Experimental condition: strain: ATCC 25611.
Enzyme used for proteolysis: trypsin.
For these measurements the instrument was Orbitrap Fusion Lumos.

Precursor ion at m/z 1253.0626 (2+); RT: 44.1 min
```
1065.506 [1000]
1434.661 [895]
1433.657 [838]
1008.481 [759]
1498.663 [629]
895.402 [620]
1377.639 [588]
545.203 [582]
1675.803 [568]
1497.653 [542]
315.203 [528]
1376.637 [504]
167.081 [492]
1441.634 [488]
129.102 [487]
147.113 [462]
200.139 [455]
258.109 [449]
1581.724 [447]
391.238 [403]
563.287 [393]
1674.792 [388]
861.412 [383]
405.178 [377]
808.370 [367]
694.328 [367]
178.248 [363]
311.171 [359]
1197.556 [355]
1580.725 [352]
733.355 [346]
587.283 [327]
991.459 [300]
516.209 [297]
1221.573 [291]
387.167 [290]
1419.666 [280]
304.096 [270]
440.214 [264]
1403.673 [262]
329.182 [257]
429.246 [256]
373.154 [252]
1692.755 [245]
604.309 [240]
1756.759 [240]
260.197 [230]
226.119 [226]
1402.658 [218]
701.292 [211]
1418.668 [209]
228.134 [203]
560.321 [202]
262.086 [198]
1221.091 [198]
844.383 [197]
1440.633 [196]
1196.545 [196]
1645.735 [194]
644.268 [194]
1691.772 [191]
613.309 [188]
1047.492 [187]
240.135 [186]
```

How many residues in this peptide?
A total of 22 residues.

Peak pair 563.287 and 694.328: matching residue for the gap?
Peak-to-peak difference 131.041; matches methionine (M), residue mass 131.040.

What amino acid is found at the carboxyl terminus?
Lysine, i.e. K.

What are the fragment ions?
y1 +K 147.113 | y2 +I 260.197 | y3 +M 391.238 | y5 +GD 563.287 | y6 +M 694.328 | y7 +N 808.370 | y8 +S 895.402 | y11 +MGL 1196.545 | b2 +AK 200.139 | b3 +E 329.182 | b5 +QF 604.309 | b6 +E 733.355 | b7 +Q 861.412 | b8 +F 1008.481 | b9 +G 1065.506 | b12 +PM[Oxidation]M 1440.633 | b13 +G 1497.653 | y1-H2O 129.102 | y13-CH4SO 1376.637 | y14-CH4SO 1433.657 | y15-CH4SO 1580.725 | b3-H2O 311.171 | b4-NH3 440.214 | b5-NH3 587.283 | b7-NH3 844.383 | b8-NH3 991.459 | b9-H2O 1047.492 | int MGD 304.096 | int EQF-H2O 387.167 | int EQF 405.178 | y13-CH4SO 13C 1377.639 | y14-CH4SO 13C 1434.661 | b13 13C 1498.663 | y15-CH4SO 13C 1581.724

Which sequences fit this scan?
AKEQFEQFGPM[Oxidation]MGLSNMGDMIK - 90% or AKEQFEQFGPMM[Oxidation]GLSNMGDMIK - 5%

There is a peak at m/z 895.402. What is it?
m/z 895.402 is y8: the last 8 residues (SNMGDMIK), charge 1+.

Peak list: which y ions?
y1, y2, y3, y5, y6, y7, y8 and y11.

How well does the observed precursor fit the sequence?
Error in ppm: -4.1 (calculated m/z 1253.0677).

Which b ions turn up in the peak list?
b2, b3, b5, b6, b7, b8, b9, b12 and b13.